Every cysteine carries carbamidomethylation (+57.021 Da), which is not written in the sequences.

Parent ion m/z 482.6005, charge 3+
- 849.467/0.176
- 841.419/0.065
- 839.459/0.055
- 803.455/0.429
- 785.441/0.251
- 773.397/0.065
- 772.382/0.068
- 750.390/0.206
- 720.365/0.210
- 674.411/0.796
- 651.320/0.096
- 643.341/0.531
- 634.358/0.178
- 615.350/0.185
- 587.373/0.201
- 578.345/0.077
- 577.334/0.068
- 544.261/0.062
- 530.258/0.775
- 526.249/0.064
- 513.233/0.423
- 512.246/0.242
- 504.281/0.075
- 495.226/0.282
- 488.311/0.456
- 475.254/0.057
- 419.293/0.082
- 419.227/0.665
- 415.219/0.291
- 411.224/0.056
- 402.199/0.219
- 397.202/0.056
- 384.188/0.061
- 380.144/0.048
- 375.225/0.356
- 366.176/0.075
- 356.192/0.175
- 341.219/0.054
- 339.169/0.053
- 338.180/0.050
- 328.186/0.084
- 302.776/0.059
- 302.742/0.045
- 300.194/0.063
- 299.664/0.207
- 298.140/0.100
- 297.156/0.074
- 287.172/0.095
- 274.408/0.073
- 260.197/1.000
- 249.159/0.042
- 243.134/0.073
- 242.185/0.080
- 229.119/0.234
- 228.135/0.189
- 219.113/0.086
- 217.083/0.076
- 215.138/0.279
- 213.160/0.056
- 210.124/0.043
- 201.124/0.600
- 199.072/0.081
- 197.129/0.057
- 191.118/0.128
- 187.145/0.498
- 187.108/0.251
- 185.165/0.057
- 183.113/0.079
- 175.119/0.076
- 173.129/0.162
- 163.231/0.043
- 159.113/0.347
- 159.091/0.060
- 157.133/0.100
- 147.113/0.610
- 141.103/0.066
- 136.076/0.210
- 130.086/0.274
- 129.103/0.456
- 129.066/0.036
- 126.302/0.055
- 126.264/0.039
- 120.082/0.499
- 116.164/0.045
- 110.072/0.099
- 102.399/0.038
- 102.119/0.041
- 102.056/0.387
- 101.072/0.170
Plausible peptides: {"KGTDQIESVLDIK": "confident"}
PTMs: none; Formula: C62H108N16O23; Cleavages seen: 10 of 12; Species: Drosophila melanogaster; Observed mass: 1444.780 Da; Stretches of unproven order: K1-T3
Fragment annotation: 147.113 [y1]; 260.197 [y2]; 375.225 [y3]; 488.311 [y4]; 587.373 [y5]; 674.411 [y6]; 803.455 [y7]; 287.172 [b3]; 402.199 [b4]; 530.258 [b5]; 643.341 [b6]; 772.382 [b7]; 129.103 [y1-H2O]; 130.086 [y1-NH3]; 242.185 [y2-H2O]; 785.441 [y7-H2O]; 384.188 [b4-H2O]; 512.246 [b5-H2O]; 513.233 [b5-NH3]; 615.350 [a6]; 159.113 [internal SV-CO]; 185.165 [internal VL-CO]; 187.108 [internal SV]; 199.072 [internal TD-H2O]; 201.124 [internal LD-CO]; 213.160 [internal VL]; 215.138 [internal IE-CO]; 217.083 [internal TD]; 229.119 [internal LD]; 243.134 [internal IE]; 300.194 [internal SVL]; 328.186 [internal VLD]; 415.219 [internal SVLD]; 101.072 [imm Q]; 102.056 [imm E]

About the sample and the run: Organism(s): Drosophila melanogaster. Recorded for this sample: material: flight muscle. Digestion of the proteins employed trypsin. Fragmentation was carried out by HCD, with Q Exactive HF as the instrument.